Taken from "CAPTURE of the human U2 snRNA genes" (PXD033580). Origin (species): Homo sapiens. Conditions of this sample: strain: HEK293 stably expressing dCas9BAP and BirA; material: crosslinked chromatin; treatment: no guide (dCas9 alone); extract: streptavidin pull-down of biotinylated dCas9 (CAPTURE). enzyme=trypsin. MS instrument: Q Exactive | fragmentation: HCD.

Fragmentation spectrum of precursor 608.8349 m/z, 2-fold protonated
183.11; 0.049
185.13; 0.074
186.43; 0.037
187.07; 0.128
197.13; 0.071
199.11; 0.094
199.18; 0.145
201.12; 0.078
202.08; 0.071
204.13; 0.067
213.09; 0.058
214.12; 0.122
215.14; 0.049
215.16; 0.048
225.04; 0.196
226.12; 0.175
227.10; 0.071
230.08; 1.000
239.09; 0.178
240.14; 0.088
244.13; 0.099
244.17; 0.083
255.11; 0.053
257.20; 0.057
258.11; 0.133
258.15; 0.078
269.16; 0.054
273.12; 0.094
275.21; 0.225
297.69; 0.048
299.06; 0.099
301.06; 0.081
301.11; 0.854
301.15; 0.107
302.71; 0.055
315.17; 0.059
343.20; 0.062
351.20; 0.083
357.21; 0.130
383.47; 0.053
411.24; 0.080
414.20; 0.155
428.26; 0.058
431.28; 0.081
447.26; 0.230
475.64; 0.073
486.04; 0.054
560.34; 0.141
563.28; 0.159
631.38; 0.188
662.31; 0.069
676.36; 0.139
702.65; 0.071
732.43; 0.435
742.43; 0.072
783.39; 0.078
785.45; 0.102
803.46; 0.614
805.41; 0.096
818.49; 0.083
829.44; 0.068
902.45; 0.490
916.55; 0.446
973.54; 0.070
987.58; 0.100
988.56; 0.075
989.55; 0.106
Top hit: [+43.0058]-DAALATALGDKK [fairly high]
Error: +7.7 ppm
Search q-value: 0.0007
From protein: Lamin-B1 (LMNB1, P20700)
Location: 146-157
Taxon: Homo sapiens
Observed mass: 1215.655 Da
Order not fixed by the main ion series: D1-A2, G9-D10
Peak identities:
275.21,y2
447.26,y4
560.34,y5
631.38,y6
732.43,y7
803.46,y8
916.55,y9
987.58,y10
230.08,b2
301.11,b3
414.20,b4
257.20,y2-H2O
785.45,y8-H2O
202.08,a2
273.12,a3
185.13,internal-AL
244.13,internal-DK
301.15,internal-GDK
343.20,internal-TALG
357.21,internal-ALAT